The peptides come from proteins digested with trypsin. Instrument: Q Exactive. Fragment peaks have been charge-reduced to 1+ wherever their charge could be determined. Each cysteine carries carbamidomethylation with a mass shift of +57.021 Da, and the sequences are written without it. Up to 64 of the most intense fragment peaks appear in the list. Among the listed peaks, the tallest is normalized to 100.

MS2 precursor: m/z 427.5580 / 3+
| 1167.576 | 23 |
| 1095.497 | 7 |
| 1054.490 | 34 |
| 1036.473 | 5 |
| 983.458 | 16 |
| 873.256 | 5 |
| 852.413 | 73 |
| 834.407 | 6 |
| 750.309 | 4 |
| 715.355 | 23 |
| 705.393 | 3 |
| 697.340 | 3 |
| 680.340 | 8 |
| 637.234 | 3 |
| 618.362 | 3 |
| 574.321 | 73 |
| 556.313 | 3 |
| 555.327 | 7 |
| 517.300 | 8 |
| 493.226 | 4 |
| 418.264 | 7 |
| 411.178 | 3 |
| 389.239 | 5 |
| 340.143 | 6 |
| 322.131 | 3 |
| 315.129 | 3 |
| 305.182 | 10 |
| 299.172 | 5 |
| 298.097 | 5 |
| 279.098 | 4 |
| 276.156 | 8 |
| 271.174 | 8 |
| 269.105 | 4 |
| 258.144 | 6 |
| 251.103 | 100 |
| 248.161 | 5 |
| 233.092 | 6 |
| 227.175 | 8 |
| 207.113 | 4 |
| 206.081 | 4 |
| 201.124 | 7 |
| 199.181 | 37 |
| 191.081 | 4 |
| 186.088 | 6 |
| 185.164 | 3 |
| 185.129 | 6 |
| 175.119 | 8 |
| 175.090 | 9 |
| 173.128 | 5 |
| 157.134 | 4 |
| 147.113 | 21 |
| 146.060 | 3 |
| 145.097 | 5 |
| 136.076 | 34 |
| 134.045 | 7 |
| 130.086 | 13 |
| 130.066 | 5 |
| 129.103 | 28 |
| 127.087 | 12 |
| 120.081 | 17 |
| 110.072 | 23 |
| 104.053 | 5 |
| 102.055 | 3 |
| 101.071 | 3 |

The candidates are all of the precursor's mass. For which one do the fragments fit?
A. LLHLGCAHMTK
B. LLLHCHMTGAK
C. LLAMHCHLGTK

Answer C: LLAMHCHLGTK. Looking at matched b and y ions, we get 5 for A, 4 for B and 11 for C.

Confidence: firm
Matched peaks: 104.053 -> imm(M); 110.072 -> imm(H); 129.103 -> y1-H2O+; 130.086 -> y1-NH3+; 147.113 -> y1+; 157.134 -> LA-CO internal; 185.129 -> LA internal; 199.181 -> a2+; 201.124 -> y4-NH3++; 227.175 -> b2+; 248.161 -> y2+; 269.105 -> MH internal; 298.097 -> HC internal; 305.182 -> y3+; 340.143 -> AMH internal; 411.178 -> CHL internal; 418.264 -> y4+; 555.327 -> y5+; 697.340 -> y6-H2O+; 715.355 -> y6+; 834.407 -> y7-H2O+; 852.413 -> y7+; 983.458 -> y8+; 1036.473 -> y9-H2O+; 1054.490 -> y9+; 1167.576 -> y10+